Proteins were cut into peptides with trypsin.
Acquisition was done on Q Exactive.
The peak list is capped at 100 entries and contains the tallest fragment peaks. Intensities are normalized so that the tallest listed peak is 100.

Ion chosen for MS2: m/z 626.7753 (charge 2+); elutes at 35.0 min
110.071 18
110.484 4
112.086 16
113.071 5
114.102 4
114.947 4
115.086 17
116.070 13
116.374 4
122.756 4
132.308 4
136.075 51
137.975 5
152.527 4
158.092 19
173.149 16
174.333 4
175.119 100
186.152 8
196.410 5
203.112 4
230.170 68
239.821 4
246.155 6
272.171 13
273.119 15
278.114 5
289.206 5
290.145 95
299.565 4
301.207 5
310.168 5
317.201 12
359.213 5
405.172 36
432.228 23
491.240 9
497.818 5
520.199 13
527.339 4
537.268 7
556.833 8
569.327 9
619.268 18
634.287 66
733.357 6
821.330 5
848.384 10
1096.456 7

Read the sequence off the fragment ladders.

The neutral mass calculated from the precursor m/z 626.7753 and charge 2+ is 1251.536 Da.

In the y series, reading runs from the C-terminus and begins at water plus a proton (19.018):
y1 175.119: +156.101 = R
y2 290.145: +115.026 = D
y3 405.172: +115.027 = tentatively D
y4 520.199: +115.027 = tentatively D
y5 619.268: +99.069 = V
y7 821.330: +202.062 = tentatively A + M, or D + S, order unknown
Step from the final y ion to the whole peptide (MH+): 431.21 = tentatively D + S, after taking off the terminal +229.16, order unknown

The b series is read from the N-terminus and starts from a proton (1.007):
b1 317.201: +316.194 = S with the terminal +229.16
b2 432.228: +115.027 = D
b4 634.287: +202.059 = tentatively A + M, or D + S, order unknown
b5 733.357: +99.070 = V
b6 848.384: +115.027 = tentatively D
Step from the last b ion to MH+ less water: 386.15 = a gap, left open

The steps fix (+229.16)-SD<202.059>V<115.027><115.027>DR, where a mass stands for residues that they leave open.

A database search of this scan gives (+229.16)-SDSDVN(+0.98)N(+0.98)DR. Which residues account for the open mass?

- SD: calculated 202.059, observed 202.059
- N(+0.98): calculated 115.027, observed 115.027
- N(+0.98): calculated 115.027, observed 115.027
Calculated mass 1251.542 Da; observed 1251.536 Da.

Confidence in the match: 0.99
Explained peaks: imm R-NH3 at 112.086 | y1-NH3 at 158.092 | y1 at 175.119 | tag ion at 230.170 | y2-NH3 at 273.119 | a1 at 289.206 | y2 at 290.145 | b1 at 317.201 | y3 at 405.172 | b2 at 432.228 | y4 at 520.199 | y5 at 619.268 | b4 at 634.287 | b5 at 733.357 | y7 at 821.330 | b6 at 848.384